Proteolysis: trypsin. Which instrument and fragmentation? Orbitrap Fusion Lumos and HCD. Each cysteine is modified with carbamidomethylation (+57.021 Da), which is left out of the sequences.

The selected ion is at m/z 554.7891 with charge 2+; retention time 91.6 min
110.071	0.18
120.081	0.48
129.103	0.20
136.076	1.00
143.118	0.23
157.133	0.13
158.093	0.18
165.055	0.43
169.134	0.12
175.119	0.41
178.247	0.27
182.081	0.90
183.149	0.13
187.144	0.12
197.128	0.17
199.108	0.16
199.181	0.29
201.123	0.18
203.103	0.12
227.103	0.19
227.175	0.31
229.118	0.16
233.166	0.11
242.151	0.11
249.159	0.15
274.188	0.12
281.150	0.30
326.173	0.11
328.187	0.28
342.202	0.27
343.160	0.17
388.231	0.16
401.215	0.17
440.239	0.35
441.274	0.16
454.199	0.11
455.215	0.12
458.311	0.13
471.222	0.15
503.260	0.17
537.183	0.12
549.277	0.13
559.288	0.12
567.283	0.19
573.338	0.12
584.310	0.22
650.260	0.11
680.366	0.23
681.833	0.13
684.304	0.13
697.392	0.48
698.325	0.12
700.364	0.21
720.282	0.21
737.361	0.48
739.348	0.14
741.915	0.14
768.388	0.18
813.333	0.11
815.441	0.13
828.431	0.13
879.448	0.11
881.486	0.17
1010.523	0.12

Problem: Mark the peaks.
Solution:
  182.081 y1 +Y
  281.150 y2 +V
  227.175 b2 +LL
  584.310 b5 +QDN
  697.392 b6 +I
  828.431 b7 +M
  567.283 b5-NH3
  680.366 b6-NH3
  199.181 a2
  343.160 internal DNI
  471.222 internal LQDN
  136.076 Imm-Y

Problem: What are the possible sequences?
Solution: LLQDNIMVY
Estimated probability: 98%

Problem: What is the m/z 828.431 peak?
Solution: You are looking at b7 at m/z 828.431, which corresponds to the first 7 residues (LLQDNIM), charge 1+.